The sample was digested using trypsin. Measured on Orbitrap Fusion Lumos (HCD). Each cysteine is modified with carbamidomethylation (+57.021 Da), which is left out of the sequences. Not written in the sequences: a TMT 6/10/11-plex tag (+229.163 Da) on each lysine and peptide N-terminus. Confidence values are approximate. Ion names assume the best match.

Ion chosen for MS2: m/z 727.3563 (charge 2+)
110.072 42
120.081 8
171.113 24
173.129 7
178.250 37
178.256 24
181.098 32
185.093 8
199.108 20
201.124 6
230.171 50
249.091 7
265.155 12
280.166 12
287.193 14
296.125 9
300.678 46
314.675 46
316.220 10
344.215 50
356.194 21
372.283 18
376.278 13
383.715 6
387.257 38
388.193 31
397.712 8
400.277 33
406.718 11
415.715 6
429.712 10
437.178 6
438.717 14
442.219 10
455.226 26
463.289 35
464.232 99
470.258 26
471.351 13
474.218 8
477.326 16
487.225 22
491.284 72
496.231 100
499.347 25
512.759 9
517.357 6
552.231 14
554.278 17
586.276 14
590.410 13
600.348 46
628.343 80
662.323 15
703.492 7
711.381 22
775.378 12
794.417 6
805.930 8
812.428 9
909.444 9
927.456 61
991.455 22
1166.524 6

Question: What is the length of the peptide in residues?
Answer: A total of 10 residues.

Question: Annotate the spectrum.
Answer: 265.16 y2, 344.22 b1, 491.28 b2, 628.34 b3, 775.38 b4, 438.72 b5^2, 991.46 b6, 496.23 b6^2, 711.38 b4-CH4SO, 812.43 b5-CH4SO, 429.71 b5-H2O^2, 927.46 b6-CH4SO, 487.23 b6-H2O^2, 586.28 b8-H2O^2, 316.22 a1, 463.29 a2, 600.35 a3, 110.07 Imm-H, 120.08 Imm-F, 230.17 cleaved tag

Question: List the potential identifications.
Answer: NFHM(ox)TDPTVF
Certainty: 99%
Could also be: nothing close

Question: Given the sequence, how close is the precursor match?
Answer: Theoretical m/z = 727.3528, thus error = +4.8 ppm.

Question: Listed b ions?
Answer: b1, b2, b3, b4, b5 and b6.

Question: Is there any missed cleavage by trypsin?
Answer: The peptide contains none.